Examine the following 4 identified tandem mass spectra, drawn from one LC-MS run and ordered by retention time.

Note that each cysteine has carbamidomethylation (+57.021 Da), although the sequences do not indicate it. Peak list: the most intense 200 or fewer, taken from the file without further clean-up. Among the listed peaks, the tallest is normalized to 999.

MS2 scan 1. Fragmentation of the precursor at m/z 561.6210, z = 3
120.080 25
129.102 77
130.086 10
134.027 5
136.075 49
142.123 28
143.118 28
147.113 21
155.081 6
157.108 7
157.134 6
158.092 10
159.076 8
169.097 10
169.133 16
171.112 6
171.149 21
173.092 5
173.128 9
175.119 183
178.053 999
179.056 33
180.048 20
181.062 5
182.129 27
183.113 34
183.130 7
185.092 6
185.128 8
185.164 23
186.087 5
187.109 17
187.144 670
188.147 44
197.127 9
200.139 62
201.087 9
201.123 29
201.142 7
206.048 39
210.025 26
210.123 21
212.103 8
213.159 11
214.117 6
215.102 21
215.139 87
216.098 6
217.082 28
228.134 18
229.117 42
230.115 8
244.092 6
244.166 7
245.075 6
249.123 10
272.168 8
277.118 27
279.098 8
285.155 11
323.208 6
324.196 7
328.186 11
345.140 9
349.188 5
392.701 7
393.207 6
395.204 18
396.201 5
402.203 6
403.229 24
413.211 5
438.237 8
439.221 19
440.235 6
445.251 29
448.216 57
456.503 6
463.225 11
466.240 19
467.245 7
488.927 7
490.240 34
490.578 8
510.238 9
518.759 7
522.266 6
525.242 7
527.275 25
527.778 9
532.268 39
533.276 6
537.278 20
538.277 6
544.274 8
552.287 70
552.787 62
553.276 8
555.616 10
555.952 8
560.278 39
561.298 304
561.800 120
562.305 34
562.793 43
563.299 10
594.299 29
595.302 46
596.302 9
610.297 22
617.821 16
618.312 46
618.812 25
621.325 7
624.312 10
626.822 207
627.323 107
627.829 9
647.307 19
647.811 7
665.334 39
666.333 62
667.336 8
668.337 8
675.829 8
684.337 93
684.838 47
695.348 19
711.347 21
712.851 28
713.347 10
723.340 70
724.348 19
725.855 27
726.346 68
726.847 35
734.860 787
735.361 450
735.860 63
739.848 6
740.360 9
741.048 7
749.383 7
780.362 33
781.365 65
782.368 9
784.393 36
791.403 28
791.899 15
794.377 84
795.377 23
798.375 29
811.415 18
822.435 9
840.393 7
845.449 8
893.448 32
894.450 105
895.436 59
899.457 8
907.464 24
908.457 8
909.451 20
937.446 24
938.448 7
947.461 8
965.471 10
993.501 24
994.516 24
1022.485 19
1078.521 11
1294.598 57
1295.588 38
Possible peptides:
1) TITDQAHIRDEIDR, almost certain, 99%
Assigned peaks:
y(1)-H2O 157.108
y(1)-NH3 158.092
y(1) 175.119
a(2) 187.144
a(2) M+1 188.147
b(2)-H2O 197.127
int(ID-CO) 201.123
b(2) 215.139
int(DQ-CO) 216.098
int(TD) 217.082
int(ID) 229.117
int(DQ) 244.092
int(DE) 245.075
int(TDQ) 345.140
y(6)++ 402.203
y(3) 403.229
y(12)+++ 490.240
y(12)+++ M+1 490.578
y(8)-NH3++ 518.759
y(8)++ 527.275
y(8)++ M+1 527.778
y(4) 532.268
y(4) M+1 533.276
p-H2O+++ 555.616
p-H2O+++ M+1 555.952
y(10)-H2O++ 617.821
y(10)-NH3++ 618.312
y(10)-NH3++ M+1 618.812
y(10)++ 626.822
y(10)++ M+1 627.323
y(10)++ M+2 627.829
y(11)-NH3++ 675.829
y(11)++ 684.337
y(11)++ M+1 684.838
y(12)-H2O++ 725.855
y(12)-NH3++ 726.346
y(12)-NH3++ M+1 726.847
y(12)++ 734.860
y(12)++ M+1 735.361
y(12)++ M+2 735.860
y(13)++ 791.403
y(13)++ M+1 791.899
y(7)-NH3 899.457
Likely also present: QVLDAGAAYGR (2+, m/z 560.79): b(2) 228.134, y(3) 395.204, y(4) 466.240, y(5) 537.278, y(6) 594.299, y(7) 665.334, y(8) 780.362, y(9) 893.448

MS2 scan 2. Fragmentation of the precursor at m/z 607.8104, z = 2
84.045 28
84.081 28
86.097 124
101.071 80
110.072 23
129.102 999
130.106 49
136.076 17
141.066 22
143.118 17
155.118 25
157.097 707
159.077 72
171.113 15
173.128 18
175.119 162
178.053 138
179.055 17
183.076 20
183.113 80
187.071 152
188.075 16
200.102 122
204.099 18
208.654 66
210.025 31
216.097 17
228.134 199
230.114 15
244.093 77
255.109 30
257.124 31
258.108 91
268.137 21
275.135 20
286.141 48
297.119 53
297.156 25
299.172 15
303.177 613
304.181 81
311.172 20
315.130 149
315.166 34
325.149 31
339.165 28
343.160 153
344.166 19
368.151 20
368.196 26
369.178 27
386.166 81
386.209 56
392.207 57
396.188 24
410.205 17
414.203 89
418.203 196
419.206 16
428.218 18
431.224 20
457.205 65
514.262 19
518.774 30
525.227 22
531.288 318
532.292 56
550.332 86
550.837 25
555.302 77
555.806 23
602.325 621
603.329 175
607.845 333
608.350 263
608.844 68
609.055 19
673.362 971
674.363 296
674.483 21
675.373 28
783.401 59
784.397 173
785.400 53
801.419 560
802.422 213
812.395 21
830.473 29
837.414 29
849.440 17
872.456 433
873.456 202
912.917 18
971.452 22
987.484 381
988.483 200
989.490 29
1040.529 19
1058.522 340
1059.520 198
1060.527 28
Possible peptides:
1) GVADAQAALDGAR, almost certain, 99%
Assigned peaks:
immonium Q-NH3 84.045
immonium L/I 86.097
immonium Q 101.071
a(2) 129.102
a(2) M+1 130.106
int(VA-CO) 143.118
b(2) 157.097
int(AD-CO) 159.077
int(VA) 171.113
y(1) 175.119
int(AD) 187.071
int(AD) M+1 188.075
int(AQ) 200.102
b(3) 228.134
int(DGA) 244.093
int(ADA) 258.108
int(VAD) 286.141
y(3) 303.177
y(3) M+1 304.181
int(DAQ) 315.130
a(4) 315.166
b(4)-H2O 325.149
b(4) 343.160
b(4) M+1 344.166
int(ADAQ) 386.166
y(8)-H2O++ 392.207
b(5)-H2O 396.188
y(4) 418.203
y(4) M+1 419.206
y(9)-NH3++ 428.218
y(5)-NH3 514.262
b(6)-NH3 525.227
y(5) 531.288
y(5) M+1 532.292
y(6) 602.325
y(6) M+1 603.329
y(7) 673.362
y(7) M+1 674.363
y(8)-NH3 784.397
y(8)-NH3 M+1 785.400
y(8) 801.419
y(8) M+1 802.422
y(9) 872.456
y(9) M+1 873.456
y(10) 987.484
y(10) M+1 988.483
y(10) M+2 989.490
y(11) 1058.522
y(11) M+1 1059.520
y(11) M+2 1060.527

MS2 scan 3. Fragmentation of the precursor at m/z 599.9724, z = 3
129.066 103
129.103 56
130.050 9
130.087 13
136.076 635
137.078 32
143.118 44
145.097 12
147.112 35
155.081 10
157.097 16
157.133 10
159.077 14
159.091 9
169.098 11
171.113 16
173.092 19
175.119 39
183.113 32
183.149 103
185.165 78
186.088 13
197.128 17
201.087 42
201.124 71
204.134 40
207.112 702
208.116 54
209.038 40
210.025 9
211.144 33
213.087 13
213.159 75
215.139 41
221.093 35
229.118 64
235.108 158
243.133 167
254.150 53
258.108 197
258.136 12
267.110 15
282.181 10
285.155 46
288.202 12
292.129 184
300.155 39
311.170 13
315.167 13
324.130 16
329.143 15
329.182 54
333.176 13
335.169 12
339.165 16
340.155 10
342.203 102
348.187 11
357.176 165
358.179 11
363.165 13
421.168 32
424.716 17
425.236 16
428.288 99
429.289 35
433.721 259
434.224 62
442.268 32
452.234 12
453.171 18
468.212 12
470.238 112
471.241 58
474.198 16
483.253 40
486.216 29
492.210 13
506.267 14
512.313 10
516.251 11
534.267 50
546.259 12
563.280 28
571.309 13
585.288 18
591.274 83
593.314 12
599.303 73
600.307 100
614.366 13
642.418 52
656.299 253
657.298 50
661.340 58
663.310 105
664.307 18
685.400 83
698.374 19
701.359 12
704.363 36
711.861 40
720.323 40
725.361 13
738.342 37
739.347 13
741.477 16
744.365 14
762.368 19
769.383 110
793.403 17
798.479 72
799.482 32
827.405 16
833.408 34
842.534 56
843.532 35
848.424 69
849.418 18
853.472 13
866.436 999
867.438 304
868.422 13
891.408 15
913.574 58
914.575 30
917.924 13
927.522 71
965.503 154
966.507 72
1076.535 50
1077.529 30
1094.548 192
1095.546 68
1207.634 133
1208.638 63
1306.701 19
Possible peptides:
1) AYGAEVIEVPIGEHEGK, almost certain, 99%
Assigned peaks:
int(GA) 129.066
y(1)-H2O 129.103
y(1)-NH3 130.087
immonium Y 136.076
immonium Y M+1 137.078
int(IG-CO) 143.118
y(1) 147.112
int(IG) 171.113
int(AE-CO) 173.092
int(PI-CO) 183.149
int(VI-CO) 185.165
int(VP) 197.128
int(AE) 201.087
int(EV-CO) 201.124
y(2) 204.134
a(2) 207.112
a(2) M+1 208.116
int(PI) 211.144
int(VI) 213.159
int(IE-CO) 215.139
int(YG) 221.093
int(EV) 229.118
b(2) 235.108
int(IE) 243.133
int(GAE) 258.108
int(EH) 267.110
b(3) 292.129
int(AEV) 300.155
y(3)-H2O 315.167
int(GEH) 324.130
y(3) 333.176
a(4) 335.169
int(EVI) 342.203
int(GAEV) 357.176
int(GAEV) M+1 358.179
b(4) 363.165
int(YGAE) 421.168
y(8)-H2O++ 424.716
y(8)++ 433.721
y(8)++ M+1 434.224
int(GEHE) 453.171
y(4) 470.238
int(EVIE) 471.241
b(5)-H2O 474.198
y(9)++ 483.253
b(5) 492.210
int(PIGEH) 534.267
a(6) 563.280
b(6) 591.274
y(6) 656.299
y(6) M+1 657.298
int(PIGEHE) 663.310
int(PIGEHE) M+1 664.307
b(7) 704.363
y(7) 769.383
b(8) 833.408
y(8)-H2O 848.424
y(8) 866.436
y(8) M+1 867.438
y(9) 965.503
y(9) M+1 966.507
y(10)-H2O 1076.535
y(10)-H2O M+1 1077.529
y(10) 1094.548
y(10) M+1 1095.546
y(11) 1207.634
y(11) M+1 1208.638
y(12) 1306.701
Likely also present: VGQATVTLPALK (2+, m/z 599.36): b(2) 157.097, b(3) 285.155, y(4) 428.288, y(6) 642.418, y(8) 842.534, y(9) 913.574

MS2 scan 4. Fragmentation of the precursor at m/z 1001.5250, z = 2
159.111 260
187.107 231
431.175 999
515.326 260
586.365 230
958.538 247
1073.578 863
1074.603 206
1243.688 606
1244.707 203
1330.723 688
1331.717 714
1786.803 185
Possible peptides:
1) SVEDIQSGLDGTTLAGAVLR, highly likely, 90%
Assigned peaks:
a(2) 159.111
b(2) 187.107
b(4) 431.175
y(5) 515.326
y(6) 586.365
y(11) 1073.578
y(13) 1243.688
y(14) 1330.723
y(14) M+1 1331.717

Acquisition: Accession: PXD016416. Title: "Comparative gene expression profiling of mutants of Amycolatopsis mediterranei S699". The sample derives from Amycolatopsis mediterranei S699. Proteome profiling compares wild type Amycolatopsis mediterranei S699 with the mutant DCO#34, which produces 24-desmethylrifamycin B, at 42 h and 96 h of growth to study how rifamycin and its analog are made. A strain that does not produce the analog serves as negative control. Cells lysed in SDS/DTT buffer with heat-freeze cycles and bead beating, acetone/TCA precipitation, trypsin digestion (in-solution or in-gel), nanoLC C18 reversed-phase with data-dependent MS/MS on an Orbitrap. The peptides result from digestion with trypsin. MS used: Q Exactive.